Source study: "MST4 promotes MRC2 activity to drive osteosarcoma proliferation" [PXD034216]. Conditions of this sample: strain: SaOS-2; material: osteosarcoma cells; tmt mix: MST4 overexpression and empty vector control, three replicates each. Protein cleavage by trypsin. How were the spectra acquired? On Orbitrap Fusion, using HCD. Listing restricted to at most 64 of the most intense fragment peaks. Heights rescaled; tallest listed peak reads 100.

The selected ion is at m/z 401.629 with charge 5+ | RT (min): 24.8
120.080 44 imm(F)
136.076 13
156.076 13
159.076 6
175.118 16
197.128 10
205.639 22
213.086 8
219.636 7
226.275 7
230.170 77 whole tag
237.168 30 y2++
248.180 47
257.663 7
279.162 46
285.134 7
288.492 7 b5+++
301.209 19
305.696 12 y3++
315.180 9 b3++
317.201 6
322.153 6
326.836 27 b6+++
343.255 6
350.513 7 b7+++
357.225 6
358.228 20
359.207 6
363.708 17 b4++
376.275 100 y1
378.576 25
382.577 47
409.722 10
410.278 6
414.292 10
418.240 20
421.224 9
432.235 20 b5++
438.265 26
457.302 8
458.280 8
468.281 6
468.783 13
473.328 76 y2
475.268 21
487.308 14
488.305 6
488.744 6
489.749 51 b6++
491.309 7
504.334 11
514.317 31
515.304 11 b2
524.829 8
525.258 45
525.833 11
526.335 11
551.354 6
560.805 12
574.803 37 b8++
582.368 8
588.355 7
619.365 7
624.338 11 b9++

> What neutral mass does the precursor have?
2003.109 Da, which is the difference m/z − 1.00728 multiplied by 5.

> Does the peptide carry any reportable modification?
Yes. To report: a TMT 6/10/11-plex tag on the N-terminus and a TMT 6/10/11-plex tag on K13.

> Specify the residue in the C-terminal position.
K, lysine.

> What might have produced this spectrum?
1. [TMT6plex]-RENPHDAVVFHPK[TMT6plex] (99%)

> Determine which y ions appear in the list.
y1, y2 and y3.

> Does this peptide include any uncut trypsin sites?
Missed after R1; count 1.